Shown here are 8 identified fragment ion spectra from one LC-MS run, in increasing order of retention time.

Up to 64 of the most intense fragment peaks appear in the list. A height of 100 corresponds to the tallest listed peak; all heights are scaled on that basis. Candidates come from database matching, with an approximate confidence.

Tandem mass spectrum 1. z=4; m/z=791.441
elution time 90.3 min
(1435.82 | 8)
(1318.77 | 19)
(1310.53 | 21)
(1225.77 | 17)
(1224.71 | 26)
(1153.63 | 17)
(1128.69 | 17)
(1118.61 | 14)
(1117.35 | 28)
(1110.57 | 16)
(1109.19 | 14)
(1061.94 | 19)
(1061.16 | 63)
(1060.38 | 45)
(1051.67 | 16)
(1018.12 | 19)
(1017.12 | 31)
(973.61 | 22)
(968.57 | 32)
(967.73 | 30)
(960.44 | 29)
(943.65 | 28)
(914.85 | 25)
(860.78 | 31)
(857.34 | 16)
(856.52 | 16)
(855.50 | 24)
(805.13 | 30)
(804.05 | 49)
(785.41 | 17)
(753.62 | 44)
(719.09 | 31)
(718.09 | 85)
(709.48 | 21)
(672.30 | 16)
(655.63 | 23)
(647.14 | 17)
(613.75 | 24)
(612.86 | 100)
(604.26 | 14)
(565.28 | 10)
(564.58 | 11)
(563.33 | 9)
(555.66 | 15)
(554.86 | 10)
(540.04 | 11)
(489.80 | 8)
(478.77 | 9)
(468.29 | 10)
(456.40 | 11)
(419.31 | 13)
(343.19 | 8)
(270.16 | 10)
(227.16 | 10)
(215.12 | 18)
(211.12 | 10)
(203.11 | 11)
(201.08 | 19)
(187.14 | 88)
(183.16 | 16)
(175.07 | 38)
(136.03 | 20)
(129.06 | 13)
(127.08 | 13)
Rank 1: GRVNLDSLGESISLLTAPLPQTIHMTLKR picked at isotope +2
Conf.: 95%
Next best: none in contention
Peaks accounted for:
175.07,y1
785.41,y6
1224.71,y10
612.86,y10^2
718.09,y12^2
753.62,y13^2
804.05,y14^2
860.78,y15^2
1017.12,y18^2
1060.38,y19^2
1153.63,y21^2
855.50,b8
1128.69,b11
1051.67,y19-H2O^2
564.58,y9^2 or b11^2
1110.57,b11-H2O or y9-NH3
856.52,b8 13C
1225.77,y10 13C

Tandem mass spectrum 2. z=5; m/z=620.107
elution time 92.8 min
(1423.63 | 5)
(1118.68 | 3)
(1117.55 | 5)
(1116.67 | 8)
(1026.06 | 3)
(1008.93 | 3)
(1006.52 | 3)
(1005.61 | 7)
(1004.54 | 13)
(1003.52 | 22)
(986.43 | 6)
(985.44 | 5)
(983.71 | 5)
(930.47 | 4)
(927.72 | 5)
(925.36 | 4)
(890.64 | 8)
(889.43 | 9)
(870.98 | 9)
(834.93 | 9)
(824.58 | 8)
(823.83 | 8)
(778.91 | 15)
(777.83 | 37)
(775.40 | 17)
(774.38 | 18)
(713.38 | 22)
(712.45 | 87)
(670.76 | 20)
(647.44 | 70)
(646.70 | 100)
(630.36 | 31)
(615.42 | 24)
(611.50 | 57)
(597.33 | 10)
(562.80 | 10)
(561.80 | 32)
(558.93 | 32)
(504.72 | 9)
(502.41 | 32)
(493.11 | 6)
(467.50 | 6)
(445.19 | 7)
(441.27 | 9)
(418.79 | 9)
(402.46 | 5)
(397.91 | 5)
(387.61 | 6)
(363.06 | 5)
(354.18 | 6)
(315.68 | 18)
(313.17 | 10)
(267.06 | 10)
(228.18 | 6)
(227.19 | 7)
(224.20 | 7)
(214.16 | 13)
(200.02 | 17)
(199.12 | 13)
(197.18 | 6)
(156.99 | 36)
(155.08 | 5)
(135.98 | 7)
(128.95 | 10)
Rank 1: TDHSTTIDHNVAMMLAQLINDGSPMVRK picked at isotope +1
Conf.: 99%
Next best: none in contention
Peaks accounted for:
402.46,y3
267.06,y4^2
630.36,y5
315.68,y5^2
774.38,y7
387.61,y7^2
889.43,y8
445.19,y8^2
1003.52,y9
502.41,y9^2
1116.67,y10
558.93,y10^2
615.42,y11^2
354.18,b3
441.27,b4
504.72,b9^2
561.80,b10^2
611.50,b11^2
646.70,b12^2
1423.63,b13
712.45,b13^2
777.83,b14^2
128.95,y1-H2O
985.44,y9-H2O
986.43,y9-NH3
199.12,b2-H2O
1004.54,y9 13C
1117.55,y10 13C

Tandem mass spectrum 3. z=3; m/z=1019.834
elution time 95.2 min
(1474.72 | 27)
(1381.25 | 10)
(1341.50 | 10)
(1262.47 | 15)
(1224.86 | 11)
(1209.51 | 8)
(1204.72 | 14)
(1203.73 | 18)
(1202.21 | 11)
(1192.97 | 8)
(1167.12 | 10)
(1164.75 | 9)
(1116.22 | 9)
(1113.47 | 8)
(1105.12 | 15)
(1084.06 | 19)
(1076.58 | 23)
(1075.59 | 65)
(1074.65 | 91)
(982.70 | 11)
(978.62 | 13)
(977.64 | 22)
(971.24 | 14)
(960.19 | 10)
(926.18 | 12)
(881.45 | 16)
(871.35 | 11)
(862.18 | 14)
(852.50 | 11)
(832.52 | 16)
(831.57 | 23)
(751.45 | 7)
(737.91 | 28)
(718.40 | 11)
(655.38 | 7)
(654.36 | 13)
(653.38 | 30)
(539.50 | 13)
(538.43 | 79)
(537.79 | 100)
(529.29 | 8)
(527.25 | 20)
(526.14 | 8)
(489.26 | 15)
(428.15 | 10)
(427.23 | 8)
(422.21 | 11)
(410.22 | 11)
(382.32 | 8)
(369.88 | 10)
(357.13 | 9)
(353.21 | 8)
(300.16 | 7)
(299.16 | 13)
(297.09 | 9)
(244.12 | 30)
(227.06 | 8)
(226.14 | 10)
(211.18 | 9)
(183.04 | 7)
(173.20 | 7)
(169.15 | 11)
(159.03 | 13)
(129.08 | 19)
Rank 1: QDSNVNEEWKSMFGSLEPPNIPQALPK picked at isotope +2
Conf.: 90%
Next best: none in contention
Peaks accounted for:
357.13,y3
653.38,y6
977.64,y9
1074.65,y10
537.79,y10^2
1203.73,y11
871.35,y23^3
1202.21,b21^2
129.08,y1-H2O
410.22,y4-H2O
427.23,b4-H2O
428.15,b4-NH3
526.14,b5-H2O
527.25,b5-NH3
226.14,b2-H2O or y2-H2O
244.12,b2 or y2
159.03,immonium W
654.36,y6 13C
978.62,y9 13C
1075.59,y10 13C
1204.72,y11 13C

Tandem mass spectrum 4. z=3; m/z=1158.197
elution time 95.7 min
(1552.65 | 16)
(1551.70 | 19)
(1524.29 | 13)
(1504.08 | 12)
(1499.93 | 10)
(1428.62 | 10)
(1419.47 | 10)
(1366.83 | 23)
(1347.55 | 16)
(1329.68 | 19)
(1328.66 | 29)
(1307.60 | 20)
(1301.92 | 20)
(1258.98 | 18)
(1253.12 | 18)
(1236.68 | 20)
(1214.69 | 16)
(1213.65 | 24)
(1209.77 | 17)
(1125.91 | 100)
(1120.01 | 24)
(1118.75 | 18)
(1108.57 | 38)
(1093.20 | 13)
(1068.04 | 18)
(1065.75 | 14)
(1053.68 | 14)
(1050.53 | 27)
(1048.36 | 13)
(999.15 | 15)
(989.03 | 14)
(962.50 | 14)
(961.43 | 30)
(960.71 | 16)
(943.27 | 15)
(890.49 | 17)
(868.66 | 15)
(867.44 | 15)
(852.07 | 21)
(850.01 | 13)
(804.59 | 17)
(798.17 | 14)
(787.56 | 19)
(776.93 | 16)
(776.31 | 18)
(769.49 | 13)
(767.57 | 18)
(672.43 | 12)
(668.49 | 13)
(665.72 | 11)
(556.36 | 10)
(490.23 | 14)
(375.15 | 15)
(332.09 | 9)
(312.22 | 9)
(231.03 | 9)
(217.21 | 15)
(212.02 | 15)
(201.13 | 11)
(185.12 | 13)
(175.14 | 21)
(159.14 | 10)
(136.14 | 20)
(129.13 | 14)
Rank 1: SIAEQAHELAYDPNYMSPFAQFACDNGLNVR picked at isotope +1
Conf.: 98%
Next best: none in contention
Peaks accounted for:
175.14,y1
672.43,y6
787.56,y7
890.49,y8
961.43,y9
1108.57,y10
1236.68,y11
1307.60,y12
1551.70,y14
201.13,b2
490.23,b9^2
1050.53,b10
1213.65,b11
1328.66,b12
852.07,b15^2
1118.75,b20^2
136.14,immonium Y
1214.69,b11 13C
1329.68,b12 13C
1552.65,y14 13C

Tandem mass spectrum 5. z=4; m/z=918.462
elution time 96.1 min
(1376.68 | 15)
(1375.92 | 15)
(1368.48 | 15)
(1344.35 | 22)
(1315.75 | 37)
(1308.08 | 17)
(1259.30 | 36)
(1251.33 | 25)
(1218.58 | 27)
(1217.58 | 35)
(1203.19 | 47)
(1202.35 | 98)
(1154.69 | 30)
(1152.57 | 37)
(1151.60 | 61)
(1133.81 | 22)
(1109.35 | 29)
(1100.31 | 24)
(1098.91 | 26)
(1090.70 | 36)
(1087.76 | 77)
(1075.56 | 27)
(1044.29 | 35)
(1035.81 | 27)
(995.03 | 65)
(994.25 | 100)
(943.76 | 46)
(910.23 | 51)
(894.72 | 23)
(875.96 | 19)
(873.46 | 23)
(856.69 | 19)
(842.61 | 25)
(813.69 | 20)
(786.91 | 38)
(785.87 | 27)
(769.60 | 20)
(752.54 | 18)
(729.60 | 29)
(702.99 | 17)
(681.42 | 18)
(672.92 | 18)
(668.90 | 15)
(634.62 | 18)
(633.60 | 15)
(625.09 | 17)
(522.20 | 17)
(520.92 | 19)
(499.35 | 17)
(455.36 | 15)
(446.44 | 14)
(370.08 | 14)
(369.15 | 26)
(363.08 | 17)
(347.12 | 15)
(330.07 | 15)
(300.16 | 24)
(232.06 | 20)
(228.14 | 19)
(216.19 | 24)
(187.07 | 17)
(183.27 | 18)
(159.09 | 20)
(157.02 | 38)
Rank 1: QSLGLSLNNLNITESVTSDILLDDTGDATGHKDGR picked at isotope +1
Conf.: 98%
Next best: none in contention
Peaks accounted for:
232.06,y2
347.12,y3
1344.35,y13
672.92,y13^2
729.60,y14^2
785.87,y15^2
943.76,y18^2
1151.60,y22^2
1202.35,y23^2
1315.75,y25^2
216.19,b2
499.35,b5
1154.69,b11
157.02,y1-H2O
330.07,y3-NH3
369.15,b4-NH3
681.42,b7-H2O
842.61,y16^2 or b16^2
994.25,b19^2 or y19^2

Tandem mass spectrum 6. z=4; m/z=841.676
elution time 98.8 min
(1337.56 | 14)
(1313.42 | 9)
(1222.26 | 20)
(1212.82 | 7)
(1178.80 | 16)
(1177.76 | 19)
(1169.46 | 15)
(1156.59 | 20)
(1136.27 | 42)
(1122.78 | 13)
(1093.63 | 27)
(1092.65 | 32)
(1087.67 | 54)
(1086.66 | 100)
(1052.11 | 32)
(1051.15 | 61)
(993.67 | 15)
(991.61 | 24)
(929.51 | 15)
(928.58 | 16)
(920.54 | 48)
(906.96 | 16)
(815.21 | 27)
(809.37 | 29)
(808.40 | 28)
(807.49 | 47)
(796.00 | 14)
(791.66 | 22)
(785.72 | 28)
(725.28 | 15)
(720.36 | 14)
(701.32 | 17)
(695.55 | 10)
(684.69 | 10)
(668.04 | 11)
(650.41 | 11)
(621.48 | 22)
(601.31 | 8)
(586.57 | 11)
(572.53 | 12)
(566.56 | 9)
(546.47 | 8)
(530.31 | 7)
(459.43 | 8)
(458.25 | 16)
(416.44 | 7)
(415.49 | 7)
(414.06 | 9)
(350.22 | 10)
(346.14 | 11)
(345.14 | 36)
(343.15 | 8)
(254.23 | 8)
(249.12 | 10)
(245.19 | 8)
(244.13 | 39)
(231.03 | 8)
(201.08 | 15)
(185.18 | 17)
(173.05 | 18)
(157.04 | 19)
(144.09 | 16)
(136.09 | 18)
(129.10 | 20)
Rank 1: MKDNDLLVTELYHDPSNDAVTALSVYLTPK picked at isotope +1
Conf.: 99%
Next best: none in contention
Peaks accounted for:
244.13,y2
345.14,y3
458.25,y4
621.48,y5
720.36,y6
807.49,y7
920.54,y8
991.61,y9
1092.65,y10
415.49,b7^2
993.67,b17^2
1051.15,b18^2
701.32,b18^3
1086.66,b19^2
1136.27,b20^2
791.66,b21^3
1222.26,b22^2
815.21,b22^3
129.10,y1-H2O
1177.76,b21-H2O^2
136.09,immonium Y
808.40,y7 13C
1093.63,y10 13C

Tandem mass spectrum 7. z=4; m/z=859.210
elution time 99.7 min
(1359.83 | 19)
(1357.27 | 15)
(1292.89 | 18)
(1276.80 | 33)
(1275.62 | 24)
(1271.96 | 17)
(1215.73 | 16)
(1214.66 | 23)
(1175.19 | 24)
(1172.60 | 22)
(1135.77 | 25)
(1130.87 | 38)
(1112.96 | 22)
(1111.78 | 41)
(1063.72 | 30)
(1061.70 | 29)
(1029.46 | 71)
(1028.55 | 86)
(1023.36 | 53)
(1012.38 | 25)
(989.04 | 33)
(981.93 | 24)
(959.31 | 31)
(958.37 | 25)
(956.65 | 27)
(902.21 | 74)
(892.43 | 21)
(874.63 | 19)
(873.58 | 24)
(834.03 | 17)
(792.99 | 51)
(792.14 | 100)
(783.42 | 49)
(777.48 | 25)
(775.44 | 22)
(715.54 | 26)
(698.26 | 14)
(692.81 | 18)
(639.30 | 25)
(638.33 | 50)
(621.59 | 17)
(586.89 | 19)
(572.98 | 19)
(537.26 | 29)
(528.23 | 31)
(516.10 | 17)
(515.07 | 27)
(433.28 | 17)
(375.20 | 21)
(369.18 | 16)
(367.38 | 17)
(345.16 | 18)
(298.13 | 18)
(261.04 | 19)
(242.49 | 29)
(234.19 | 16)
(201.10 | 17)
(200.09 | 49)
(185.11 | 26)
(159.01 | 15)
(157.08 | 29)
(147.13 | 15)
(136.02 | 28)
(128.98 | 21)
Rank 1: FLEGVRNVASVCLQIGYPTVASVPHSIINGYK picked at isotope +2
Conf.: 90%
Next best: none in contention
Peaks accounted for:
147.13,y1
367.38,y3
1028.55,y9
515.07,y9^2
1214.66,y11
792.14,y15^2
873.58,y16^2
902.21,y17^2
1130.87,y21^2
261.04,b2
537.26,b10^2
1172.60,b11
586.89,b11^2
1275.62,b12
638.33,b12^2
777.48,y7-NH3
528.23,b5-H2O
136.02,immonium Y
1029.46,y9 13C
1215.73,y11 13C

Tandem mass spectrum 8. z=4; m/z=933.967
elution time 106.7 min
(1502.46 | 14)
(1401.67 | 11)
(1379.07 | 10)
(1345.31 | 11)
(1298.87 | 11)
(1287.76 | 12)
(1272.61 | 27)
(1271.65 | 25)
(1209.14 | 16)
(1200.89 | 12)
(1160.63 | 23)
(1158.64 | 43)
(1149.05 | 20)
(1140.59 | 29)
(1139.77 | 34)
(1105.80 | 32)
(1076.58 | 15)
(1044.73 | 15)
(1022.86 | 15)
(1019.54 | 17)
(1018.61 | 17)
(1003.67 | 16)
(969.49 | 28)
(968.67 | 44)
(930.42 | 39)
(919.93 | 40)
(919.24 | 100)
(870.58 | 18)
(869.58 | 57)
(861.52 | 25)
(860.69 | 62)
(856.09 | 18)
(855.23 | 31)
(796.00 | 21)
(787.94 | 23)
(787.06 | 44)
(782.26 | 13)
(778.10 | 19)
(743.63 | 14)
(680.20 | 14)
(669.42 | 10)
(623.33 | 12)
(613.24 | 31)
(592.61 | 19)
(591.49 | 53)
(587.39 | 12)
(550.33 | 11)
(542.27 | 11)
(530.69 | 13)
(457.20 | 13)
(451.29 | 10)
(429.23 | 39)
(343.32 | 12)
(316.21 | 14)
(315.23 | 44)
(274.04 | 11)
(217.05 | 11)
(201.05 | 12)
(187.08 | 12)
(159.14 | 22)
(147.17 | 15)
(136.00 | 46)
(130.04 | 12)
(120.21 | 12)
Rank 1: VTLHVPEHFIADGSSFVVSEGSYLDISDWLNPAK picked at isotope +3
Conf.: 99%
Next best: none in contention
Peaks accounted for:
147.17,y1
315.23,y3
429.23,y4
542.27,y5
930.42,y8
1158.64,y10
1271.65,y11
201.05,b2
451.29,b4
550.33,b5
457.20,b8^2
530.69,b9^2
587.39,b10^2
623.33,b11^2
796.00,b15^2
869.58,b16^2
919.24,b17^2
613.24,b17^3
968.67,b18^2
1076.58,b20^2
130.04,y1-NH3
1139.77,y31^3 or b22-H2O^2
120.21,immonium F
136.00,immonium Y
159.14,immonium W

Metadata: Source organism: Mus musculus. The study seeks binding partners of the synaptic protein CTNND2 (delta-catenin) in developing synapses. Synaptic membrane fractions from postnatal day 15 mouse brains were immunoprecipitated with an anti-CTNND2 antibody or control rabbit IgG, and the bound proteins were identified by LC-MS/MS. Brain subcellular fractionation gave CHAPS-solubilised synaptic membranes; co-IP used anti-CTNND2 or IgG cross-linked to protein G magnetic beads; on-bead trypsin/LysC digestion; C18 StageTip desalting; LC-MS/MS on an Orbitrap Fusion. Experimental condition: strain: Swiss; material: brain synaptic membrane fraction; time: postnatal day 15. Protease used: trypsin. Which instrument and fragmentation? Orbitrap Fusion and HCD. Fragments were measured at unit resolution, so match them within 0.5 m/z.